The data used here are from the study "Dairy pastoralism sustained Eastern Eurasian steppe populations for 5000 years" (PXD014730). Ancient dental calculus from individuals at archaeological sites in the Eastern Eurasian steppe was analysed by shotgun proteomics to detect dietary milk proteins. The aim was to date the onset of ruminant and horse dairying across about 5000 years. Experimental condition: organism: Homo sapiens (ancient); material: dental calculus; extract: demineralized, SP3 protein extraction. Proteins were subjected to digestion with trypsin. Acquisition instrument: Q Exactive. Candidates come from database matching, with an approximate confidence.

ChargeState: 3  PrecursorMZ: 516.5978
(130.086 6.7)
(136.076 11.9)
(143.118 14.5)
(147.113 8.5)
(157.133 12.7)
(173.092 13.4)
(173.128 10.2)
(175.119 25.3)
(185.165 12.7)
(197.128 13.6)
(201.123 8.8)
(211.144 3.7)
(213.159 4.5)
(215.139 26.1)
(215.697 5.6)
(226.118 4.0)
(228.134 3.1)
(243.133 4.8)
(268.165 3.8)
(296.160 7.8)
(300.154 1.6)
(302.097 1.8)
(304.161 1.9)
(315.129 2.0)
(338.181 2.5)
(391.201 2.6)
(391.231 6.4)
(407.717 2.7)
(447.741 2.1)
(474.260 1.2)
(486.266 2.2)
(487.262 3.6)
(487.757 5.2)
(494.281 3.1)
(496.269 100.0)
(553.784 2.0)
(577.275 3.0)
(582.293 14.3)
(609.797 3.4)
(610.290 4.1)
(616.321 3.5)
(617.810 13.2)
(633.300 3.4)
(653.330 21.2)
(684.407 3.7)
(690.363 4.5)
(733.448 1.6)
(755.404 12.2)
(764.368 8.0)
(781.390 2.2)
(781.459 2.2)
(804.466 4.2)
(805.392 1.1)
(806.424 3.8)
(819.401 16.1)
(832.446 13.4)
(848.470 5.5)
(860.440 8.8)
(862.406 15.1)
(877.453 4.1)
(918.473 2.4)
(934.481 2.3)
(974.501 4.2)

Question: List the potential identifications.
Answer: EIAAGDPLGTERYR, very high, 99%

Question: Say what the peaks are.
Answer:
immonium Y: 136.08
y1: 175.12
int(PL): 211.14
a2: 215.14
b2: 243.13
int(PLG): 268.17
b3-H2O: 296.16
int(AAGD): 315.13
y2: 338.18
y6++: 391.20
y7++: 447.74
y8-H2O++: 487.26
y8-NH3++: 487.76
y3: 494.28
y8++: 496.27
y9++: 553.78
y10++: 582.29
y11++: 617.81
y12++: 653.33
y6-NH3: 764.37
y6: 781.39
y7-NH3: 877.45
y8-NH3: 974.50

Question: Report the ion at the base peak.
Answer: Identity of m/z 496.269: y8++ - the last 8 residues (PLGTERYR), charge 2+.

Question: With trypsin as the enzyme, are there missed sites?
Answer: The peptide has 1, after R12.

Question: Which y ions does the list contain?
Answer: y1, y2, y3, y6, y7, y8, y9, y10, y11 and y12.